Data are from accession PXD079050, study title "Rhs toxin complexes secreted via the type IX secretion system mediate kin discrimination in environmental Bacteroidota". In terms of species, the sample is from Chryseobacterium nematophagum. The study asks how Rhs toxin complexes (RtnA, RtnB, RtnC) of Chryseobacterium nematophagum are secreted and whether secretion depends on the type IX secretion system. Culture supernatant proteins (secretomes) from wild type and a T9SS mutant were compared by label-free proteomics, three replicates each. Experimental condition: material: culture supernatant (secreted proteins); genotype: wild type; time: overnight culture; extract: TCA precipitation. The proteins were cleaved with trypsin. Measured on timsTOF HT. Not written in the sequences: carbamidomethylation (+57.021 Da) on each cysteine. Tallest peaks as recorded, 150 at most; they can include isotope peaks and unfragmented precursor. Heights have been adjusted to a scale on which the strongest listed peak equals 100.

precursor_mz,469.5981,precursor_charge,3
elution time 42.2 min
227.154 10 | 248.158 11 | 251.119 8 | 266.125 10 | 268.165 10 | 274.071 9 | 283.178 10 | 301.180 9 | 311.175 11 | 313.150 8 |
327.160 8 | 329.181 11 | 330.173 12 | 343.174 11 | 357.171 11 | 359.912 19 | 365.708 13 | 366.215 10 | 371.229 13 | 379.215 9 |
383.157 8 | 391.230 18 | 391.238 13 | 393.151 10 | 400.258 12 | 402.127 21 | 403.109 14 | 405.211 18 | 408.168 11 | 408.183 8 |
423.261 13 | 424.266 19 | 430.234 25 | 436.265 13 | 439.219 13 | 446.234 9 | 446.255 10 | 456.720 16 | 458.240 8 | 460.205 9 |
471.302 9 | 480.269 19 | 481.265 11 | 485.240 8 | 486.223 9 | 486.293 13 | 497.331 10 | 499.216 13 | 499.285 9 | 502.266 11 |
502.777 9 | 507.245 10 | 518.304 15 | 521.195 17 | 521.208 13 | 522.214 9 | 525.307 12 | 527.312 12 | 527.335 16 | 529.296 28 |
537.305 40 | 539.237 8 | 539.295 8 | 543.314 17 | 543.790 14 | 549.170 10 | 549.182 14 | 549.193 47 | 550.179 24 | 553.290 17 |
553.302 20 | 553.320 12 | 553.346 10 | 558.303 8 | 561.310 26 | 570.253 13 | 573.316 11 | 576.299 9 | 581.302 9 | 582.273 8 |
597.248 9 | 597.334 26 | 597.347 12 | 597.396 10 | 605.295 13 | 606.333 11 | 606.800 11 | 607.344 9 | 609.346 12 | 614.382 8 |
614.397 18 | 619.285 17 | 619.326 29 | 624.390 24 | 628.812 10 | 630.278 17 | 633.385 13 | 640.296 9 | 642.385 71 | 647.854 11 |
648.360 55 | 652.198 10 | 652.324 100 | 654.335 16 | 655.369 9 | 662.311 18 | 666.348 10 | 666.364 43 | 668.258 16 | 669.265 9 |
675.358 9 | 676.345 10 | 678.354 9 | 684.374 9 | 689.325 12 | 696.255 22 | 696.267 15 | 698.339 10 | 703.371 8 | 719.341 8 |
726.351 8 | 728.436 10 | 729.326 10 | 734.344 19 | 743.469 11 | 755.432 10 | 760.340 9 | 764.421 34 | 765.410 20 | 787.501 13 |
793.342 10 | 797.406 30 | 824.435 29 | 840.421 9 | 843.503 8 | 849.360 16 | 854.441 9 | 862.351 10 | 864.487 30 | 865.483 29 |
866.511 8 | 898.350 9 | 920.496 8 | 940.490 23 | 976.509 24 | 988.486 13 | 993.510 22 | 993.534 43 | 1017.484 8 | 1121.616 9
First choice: LTAKEVIDNYLK
Match confidence: 50%
Alternative assignments: LTAKEVIDNYIK (confidence 50%)
Peaks accounted for under the best match:
  268.165 b3-18
  329.181 internal AKE
  423.261 y3
  430.234 internal TAKE
  525.307 b5-18
  537.305 y4
  543.314 b5
  561.310 y9^2+
  642.385 b6
  652.324 y5
  765.410 y6
  864.487 y7
  865.483 y7 isotope
  976.509 y8-17
  993.534 y8
  1121.616 y9